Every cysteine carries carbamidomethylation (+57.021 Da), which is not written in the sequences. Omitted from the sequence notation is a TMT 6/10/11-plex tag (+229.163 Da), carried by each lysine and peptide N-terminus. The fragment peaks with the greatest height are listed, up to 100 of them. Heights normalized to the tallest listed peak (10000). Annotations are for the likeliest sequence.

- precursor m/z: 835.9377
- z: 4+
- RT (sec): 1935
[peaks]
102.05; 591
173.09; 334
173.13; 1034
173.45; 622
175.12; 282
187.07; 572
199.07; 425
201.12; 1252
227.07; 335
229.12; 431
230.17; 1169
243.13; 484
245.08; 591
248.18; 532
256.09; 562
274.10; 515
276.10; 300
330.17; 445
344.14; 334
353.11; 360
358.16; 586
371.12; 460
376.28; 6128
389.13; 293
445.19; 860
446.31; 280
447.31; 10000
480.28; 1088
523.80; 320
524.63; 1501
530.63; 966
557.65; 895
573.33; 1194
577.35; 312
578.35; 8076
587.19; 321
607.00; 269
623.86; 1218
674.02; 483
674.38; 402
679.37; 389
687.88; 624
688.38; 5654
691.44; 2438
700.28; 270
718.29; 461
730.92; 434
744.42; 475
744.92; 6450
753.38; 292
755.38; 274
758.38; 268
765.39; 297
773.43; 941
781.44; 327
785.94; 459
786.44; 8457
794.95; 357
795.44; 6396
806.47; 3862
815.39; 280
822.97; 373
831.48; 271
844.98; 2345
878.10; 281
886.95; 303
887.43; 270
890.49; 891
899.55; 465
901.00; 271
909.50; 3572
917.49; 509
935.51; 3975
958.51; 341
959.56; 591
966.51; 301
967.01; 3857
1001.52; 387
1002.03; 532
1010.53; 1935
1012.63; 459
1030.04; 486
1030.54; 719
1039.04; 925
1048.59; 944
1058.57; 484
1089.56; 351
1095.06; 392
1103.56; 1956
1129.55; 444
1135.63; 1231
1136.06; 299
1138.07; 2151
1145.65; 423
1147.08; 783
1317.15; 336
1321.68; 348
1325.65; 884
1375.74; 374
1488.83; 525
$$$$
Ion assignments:
imm E	102.05
internal VT-CO	173.13
internal GE	187.07
internal VT	201.12
internal ED-H2O	227.07
internal VE	229.12
cleaved tag	230.17
internal EL	243.13
internal ED	245.08
internal SGE-H2O	256.09
internal SGE	274.10
internal VTE	330.17
internal VED	344.14
internal LED	358.16
y1	376.28
internal EDSG	389.13
internal TVED	445.19
y2	447.31
b4²⁺	480.28
b5²⁺	523.80
b6²⁺	573.33
y3	578.35
b7²⁺	623.86
b8-H2O²⁺	679.37
b8²⁺	688.38
y4	691.44
b9²⁺	744.92
y12-H2O²⁺	753.38
b10-H2O²⁺	786.44
b10²⁺	795.44
y5	806.47
b11²⁺	844.98
b12²⁺	909.50
y6-H2O	917.49
y6	935.51
b4	959.56
b13²⁺	967.01
b14-H2O²⁺	1001.52
b14-H2O²⁺ 13C	1002.03
b14²⁺	1010.53
b15-H2O²⁺	1030.04
b15-H2O²⁺ 13C	1030.54
b15²⁺	1039.04
y7	1048.59
b16-NH3²⁺	1095.06
b16²⁺	1103.56
y8	1135.63
b17-H2O²⁺	1138.07
b6	1145.65
b17²⁺	1147.08
b20-NH3²⁺	1317.15
y10	1321.68
b20²⁺	1325.65
b8	1375.74
b9	1488.83
Peptide matches:
#1 KQEDSVTELTVEDSGESLEDLMAK (prob. 99%)
Mods: only the fixed ones
Formula: C133[13C]12H241N30[15N]3O53S
Share of listed intensity explained: 84%
Backbone bonds with an ion: 20 of 23
Protein: Ubiquitin-like modifier-activating enzyme 5 (UBA5, Q9GZZ9)
Measured neutral mass: 3339.722 Da

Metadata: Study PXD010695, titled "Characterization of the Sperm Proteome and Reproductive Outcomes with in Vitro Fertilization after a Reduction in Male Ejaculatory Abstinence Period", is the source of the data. Species of origin: Homo sapiens. Experimental condition: material: sperm from semen; clinical group: normal. Proteins were subjected to digestion with trypsin. Peptides were fragmented with HCD and the spectra were recorded on Orbitrap Fusion.